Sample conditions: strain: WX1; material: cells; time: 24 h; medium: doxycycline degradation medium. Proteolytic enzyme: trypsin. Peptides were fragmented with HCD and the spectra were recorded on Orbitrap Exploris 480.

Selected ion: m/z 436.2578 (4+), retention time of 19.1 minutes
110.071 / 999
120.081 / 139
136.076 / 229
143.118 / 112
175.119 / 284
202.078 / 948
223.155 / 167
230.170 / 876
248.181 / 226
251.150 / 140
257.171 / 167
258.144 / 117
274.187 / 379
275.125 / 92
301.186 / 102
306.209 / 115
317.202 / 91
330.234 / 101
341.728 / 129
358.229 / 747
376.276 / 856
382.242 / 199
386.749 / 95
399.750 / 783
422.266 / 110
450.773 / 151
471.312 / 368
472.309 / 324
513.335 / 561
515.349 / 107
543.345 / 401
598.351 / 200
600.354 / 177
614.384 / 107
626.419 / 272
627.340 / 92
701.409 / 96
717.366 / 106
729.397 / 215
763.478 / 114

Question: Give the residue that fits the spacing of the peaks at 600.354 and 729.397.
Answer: The match is glutamate (E): gap 129.043, residue mass 129.043.

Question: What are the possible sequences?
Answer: [+229.1629]-QLEEIHHIHK[+229.1629] (99%)

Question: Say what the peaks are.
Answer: 376.276 -> y1, 513.335 -> y2, 257.171 -> y2^2+, 626.419 -> y3, 763.478 -> y4, 382.242 -> y4^2+, 450.773 -> y5^2+, 358.229 -> b1, 471.312 -> b2, 600.354 -> b3, 729.397 -> b4, 330.234 -> a1, 701.409 -> a4, 223.155 -> internal IH-28, 251.150 -> internal IH, 275.125 -> internal HH, 110.071 -> imm H, 230.170 -> whole tag

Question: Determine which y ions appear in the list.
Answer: y1, y2, y3, y4 and y5.